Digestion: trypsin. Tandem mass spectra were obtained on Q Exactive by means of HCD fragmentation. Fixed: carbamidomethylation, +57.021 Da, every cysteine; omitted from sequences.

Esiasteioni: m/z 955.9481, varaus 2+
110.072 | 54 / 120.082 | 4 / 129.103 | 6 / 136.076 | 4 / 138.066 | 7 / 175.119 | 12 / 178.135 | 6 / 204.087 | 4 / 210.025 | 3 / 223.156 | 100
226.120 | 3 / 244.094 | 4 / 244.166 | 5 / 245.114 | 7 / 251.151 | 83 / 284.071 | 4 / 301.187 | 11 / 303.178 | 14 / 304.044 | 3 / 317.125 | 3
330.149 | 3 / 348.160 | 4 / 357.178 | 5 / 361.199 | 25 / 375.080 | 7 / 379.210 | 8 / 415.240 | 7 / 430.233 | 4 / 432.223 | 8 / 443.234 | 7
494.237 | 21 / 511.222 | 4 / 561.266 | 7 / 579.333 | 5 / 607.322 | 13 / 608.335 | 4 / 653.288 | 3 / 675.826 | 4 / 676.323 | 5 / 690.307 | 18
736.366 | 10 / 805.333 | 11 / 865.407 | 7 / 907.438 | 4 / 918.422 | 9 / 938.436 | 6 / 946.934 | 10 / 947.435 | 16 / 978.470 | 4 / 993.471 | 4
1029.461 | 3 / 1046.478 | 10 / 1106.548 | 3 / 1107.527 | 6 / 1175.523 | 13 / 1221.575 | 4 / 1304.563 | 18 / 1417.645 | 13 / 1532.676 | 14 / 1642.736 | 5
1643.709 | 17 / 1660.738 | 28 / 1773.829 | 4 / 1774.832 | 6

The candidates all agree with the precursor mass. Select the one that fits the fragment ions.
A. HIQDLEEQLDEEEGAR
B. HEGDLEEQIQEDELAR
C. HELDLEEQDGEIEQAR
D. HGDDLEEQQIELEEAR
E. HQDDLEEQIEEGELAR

Answer: A
Looking at matched b and y ions, we get 23 for A, 2 for B, 2 for C, 2 for D and 2 for E.

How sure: high, 99%
Interpreted peaks: 110.072 is imm H, 175.119 is y1, 223.156 is a2, 244.094 is internal QD, 251.151 is b2, 303.178 is y3, 357.178 is internal IQD, 361.199 is b3-18, 379.210 is b3, 432.223 is y4, 494.237 is b4, 561.266 is y5, 607.322 is b5, 690.307 is y6, 736.366 is b6, 805.333 is y7, 865.407 is b7, 918.422 is y8, 946.934 is precursor-18(2+), 947.435 is precursor-17(2+), 993.471 is b8, 1029.461 is y9-17, 1046.478 is y9, 1106.548 is b9, 1175.523 is y10, 1221.575 is b10, 1304.563 is y11, 1417.645 is y12, 1532.676 is y13, 1642.736 is y14-18, 1643.709 is y14-17, 1660.738 is y14, 1773.829 is y15, 1774.832 is y15+i